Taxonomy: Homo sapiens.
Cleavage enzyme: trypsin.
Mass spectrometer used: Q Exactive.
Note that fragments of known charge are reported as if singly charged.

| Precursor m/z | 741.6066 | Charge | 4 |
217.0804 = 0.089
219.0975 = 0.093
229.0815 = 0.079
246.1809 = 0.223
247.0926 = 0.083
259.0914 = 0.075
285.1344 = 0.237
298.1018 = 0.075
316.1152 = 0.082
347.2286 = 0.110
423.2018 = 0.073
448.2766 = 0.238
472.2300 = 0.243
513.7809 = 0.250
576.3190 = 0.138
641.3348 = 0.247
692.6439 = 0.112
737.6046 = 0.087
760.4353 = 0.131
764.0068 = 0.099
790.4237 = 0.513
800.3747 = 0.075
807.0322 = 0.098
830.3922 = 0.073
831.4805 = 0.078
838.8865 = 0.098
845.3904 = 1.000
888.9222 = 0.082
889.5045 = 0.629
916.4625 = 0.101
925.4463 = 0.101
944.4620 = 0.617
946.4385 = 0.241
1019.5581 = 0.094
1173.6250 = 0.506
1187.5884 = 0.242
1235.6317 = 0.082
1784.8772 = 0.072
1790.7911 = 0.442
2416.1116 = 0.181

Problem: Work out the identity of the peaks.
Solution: 246.1809 -> y2, 347.2286 -> y3, 448.2766 -> y4, 790.4237 -> y7, 889.5045 -> y8, 513.7809 -> y9^2, 1173.6250 -> y10, 888.9222 -> y15^2, 946.4385 -> y16^2, 472.2300 -> b3, 845.3904 -> b6, 423.2018 -> b6^2, 944.4620 -> b7, 1187.5884 -> b9, 1790.7911 -> b14, 916.4625 -> a7, 217.0804 -> internal DT, 259.0914 -> internal EE, 285.1344 -> internal FH

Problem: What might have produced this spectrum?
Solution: WERPFEVKDTEEEDFHVDQVTTVK
Confidence: 99%

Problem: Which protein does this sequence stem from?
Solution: Alpha-1-antitrypsin (SERPINA1, P01009), residues 218 to 241.

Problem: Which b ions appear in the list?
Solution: b3, b6, b7, b9 and b14.

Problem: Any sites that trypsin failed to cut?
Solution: Yes; the enzyme missed 1, after K8.